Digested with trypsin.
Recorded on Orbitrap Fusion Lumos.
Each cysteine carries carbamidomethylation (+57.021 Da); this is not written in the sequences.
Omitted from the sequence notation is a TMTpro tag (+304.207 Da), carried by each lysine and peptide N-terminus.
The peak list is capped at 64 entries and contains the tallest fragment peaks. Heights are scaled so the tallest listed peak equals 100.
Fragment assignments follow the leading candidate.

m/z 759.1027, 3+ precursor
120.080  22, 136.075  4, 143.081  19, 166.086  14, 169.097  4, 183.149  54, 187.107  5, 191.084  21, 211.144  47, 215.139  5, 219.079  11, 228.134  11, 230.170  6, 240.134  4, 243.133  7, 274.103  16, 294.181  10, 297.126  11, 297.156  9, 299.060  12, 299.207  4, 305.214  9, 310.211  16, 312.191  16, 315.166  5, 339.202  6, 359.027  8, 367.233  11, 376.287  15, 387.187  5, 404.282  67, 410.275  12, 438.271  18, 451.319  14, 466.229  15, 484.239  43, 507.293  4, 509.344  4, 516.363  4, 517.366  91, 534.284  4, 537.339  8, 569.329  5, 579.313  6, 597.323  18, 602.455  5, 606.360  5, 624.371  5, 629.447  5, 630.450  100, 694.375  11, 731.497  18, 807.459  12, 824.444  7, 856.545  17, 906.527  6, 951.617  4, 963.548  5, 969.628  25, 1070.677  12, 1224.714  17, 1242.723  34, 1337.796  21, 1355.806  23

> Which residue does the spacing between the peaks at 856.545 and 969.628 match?
They sit 113.083 apart, and that matches leucine or isoleucine (L/I) (residue mass 113.084).

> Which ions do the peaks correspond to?
- 120.080: imm(F)
- 166.086: y1
- 169.097: internal VS-H2O
- 183.149: internal PL-CO
- 187.107: internal VS
- 191.084: internal SM-CO
- 211.144: internal PL
- 215.139: internal LT
- 219.079: internal SM
- 228.134: internal VGA
- 243.133: internal LE
- 274.103: internal TGD
- 294.181: internal PLT-H2O
- 297.126: y2
- 305.214: whole tag
- 310.211: internal PIV
- 312.191: internal PLT
- 315.166: internal GAVS
- 367.233: internal PIVG
- 376.287: a1
- 387.187: internal LTGD
- 404.282: b1
- 438.271: internal PIVGA
- 484.239: internal PLTGD
- 517.366: b2
- 537.339: internal PIVGAV
- 597.323: internal PLTGDL
- 602.455: a3
- 630.450: b3
- 856.545: b5
- 951.617: b6-H2O
- 969.628: b6
- 1070.677: b7
- 1224.714: b9-H2O
- 1242.723: b9
- 1337.796: b10-H2O
- 1355.806: b10

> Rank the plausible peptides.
{"VILEPLTGDLPIVGAVSMF": "99%"}